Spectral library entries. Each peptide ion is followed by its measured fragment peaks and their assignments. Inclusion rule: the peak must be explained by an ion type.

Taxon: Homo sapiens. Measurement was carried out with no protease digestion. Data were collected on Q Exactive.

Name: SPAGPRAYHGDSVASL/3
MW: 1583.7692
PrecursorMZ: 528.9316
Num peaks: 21
132.102 26 y1
136.076 3 Imm-Y
157.097 5 a2
159.076 3 internal AS
201.123 7 y2-H2O
219.134 28 y2
254.161 7 internal PR
256.129 3 b3
272.161 3 y3-H2O
325.199 8 internal PRA
800.404 6 b8
937.465 14 b9
1091.511 8 b11-H2O
1168.544 16 a12
1178.532 92 b12-H2O
1196.543 100 b12
1267.615 41 a13
1277.603 66 b13-H2O
1295.612 32 b13
1366.647 51 b14
1435.673 23 b15-H2O
Confidence in the match: very high, 98%